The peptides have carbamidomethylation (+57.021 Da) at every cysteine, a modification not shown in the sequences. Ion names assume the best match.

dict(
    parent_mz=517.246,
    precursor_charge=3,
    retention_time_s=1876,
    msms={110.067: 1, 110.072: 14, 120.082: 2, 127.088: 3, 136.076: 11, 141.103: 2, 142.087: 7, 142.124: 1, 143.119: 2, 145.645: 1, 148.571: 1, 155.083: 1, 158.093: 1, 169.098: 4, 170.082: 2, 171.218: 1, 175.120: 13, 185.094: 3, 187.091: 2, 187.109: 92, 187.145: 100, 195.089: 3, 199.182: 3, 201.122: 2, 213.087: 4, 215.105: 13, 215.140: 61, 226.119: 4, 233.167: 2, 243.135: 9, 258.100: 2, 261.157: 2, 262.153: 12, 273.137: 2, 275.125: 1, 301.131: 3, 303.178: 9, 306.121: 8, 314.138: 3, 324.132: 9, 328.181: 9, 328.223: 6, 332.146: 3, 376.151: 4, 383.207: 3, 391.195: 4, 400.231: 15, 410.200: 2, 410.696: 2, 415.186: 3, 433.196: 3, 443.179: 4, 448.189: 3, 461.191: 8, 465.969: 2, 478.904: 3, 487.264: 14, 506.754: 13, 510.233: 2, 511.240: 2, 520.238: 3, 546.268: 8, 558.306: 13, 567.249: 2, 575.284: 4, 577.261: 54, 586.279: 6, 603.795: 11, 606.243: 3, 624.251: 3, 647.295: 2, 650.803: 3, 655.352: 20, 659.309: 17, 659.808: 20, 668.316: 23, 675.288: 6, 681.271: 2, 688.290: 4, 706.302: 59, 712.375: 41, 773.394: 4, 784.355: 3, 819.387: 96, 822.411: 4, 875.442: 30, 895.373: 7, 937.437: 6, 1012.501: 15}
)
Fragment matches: y1+ 175.120, y2+ 303.178, y3+ 400.231, y4+ 487.264, y5+ 558.306, y6+ 655.352, y6++ 328.181, y7+ 712.375, y8+ 875.442, y9+ 1012.501, y9++ 506.754, y10++ 575.284, y11++ 603.795, y12++ 668.316, y13+++ 478.904, b2+ 215.105, b6+ 675.288, b8+ 895.373, b8++ 448.189, y1-NH3+ 158.093, y3-NH3+ 383.207, y12-H2O++ 659.309, y12-NH3++ 659.808, a2+ 187.109, a6+ 647.295, precursor-H2O+++ 511.240, internal GP-CO 127.088, internal PA-CO 141.103, internal GP 155.083, internal PA 169.098, internal SP 185.094, internal GH 195.089, internal PQ 226.119, internal HY-CO 273.137, internal HH 275.125, internal HY 301.131, internal EGH-H2O 306.121, internal EGH 324.132, internal GHH 332.146, internal EGHH 461.191, imm(H) 110.072, imm(Y) 136.076
ID: DVEGHHYGPASPQR
Probability correct: 99%
PTMs: none; Formula: C66H96N22O22; Intensity explained: 48%; Protein: Glycerophosphocholine cholinephosphodiesterase ENPP6 (ENPP6, Q6UWR7); Location: 193-206; Taxon: Homo sapiens; Order not fixed by the main ion series: none

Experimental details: Sampled organism(s): Homo sapiens. Fragmentation used: HCD.